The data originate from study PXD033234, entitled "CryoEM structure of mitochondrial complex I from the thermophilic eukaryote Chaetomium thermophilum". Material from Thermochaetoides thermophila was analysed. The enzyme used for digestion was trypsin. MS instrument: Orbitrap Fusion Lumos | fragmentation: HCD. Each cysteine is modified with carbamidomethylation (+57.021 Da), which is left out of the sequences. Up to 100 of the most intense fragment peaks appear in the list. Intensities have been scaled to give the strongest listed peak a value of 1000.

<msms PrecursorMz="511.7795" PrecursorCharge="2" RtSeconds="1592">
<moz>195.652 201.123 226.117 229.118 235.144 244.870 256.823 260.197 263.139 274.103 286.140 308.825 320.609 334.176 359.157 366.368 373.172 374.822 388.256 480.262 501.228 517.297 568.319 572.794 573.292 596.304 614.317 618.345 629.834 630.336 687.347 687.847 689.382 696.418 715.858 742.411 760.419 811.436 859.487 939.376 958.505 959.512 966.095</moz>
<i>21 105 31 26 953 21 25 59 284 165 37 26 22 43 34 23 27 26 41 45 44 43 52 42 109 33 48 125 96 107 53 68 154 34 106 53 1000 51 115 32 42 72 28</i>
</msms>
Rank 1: YVAATEQLK
Estimated probability: 99%
Formula: C46H75N11O15 | Error: +0.0 ppm | Explained intensity: 65% | Source protein: Mitochondrial inner membrane protein oxa1-like protein (CTHT_0069130, G0SH89) | Location: 271-279
Peak identities:
ion	m/z
a2	235.144
y2	260.197
b2	263.139
b3	334.176
int. TEQ	359.157
int. AATE	373.172
y3	388.256
y4	517.297
y5	618.345
y6	689.382
y7-H2O	742.411
y7	760.419
y8	859.487